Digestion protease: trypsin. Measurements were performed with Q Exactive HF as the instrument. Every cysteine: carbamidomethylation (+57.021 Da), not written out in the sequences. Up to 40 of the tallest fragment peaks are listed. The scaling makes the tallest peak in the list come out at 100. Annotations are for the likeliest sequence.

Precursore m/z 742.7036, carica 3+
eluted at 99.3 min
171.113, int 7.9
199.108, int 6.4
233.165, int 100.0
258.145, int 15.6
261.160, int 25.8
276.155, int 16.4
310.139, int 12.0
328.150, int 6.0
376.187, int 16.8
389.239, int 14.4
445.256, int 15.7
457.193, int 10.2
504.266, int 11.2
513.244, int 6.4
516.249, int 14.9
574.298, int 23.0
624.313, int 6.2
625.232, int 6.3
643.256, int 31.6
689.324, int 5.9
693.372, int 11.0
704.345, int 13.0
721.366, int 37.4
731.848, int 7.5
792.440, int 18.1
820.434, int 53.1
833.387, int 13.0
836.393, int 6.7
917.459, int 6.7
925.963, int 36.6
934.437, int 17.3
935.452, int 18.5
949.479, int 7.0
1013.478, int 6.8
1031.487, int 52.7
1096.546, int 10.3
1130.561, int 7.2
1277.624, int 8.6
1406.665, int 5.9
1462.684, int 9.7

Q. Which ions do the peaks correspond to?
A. 276.155 (y2 +EK); 389.239 (y3 +I); 504.266 (y4 +D); 704.345 (y6 +EA); 833.387 (y7 +E); 934.437 (y8 +T); 1031.487 (y9 +P); 516.249 (y9++); 1130.561 (y10 +V); 1277.624 (y11 +F); 1406.665 (y12 +E); 925.963 (y16++); 261.160 (b2 +FL); 376.187 (b3 +D); 820.434 (b7); 949.479 (b8 +E); 1096.546 (b9 +F); 258.145 (y2-H2O); 1013.478 (y9-H2O); 233.165 (a2); 792.440 (a7); 171.113 (int PT-CO); 199.108 (int PT); 310.139 (int DPP); 328.150 (int PTE); 445.256 (int PPLH); 457.193 (int PTEE); 513.244 (int HEFV); 574.298 (int PPLHE); 624.313 (int PLHEF); 643.256 (int PTEEAD); 721.366 (int PPLHEF)

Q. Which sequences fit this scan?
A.
1. FLDPPLHEFVPTEEADIEK 99%

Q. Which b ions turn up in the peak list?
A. b2, b3, b7, b8 and b9.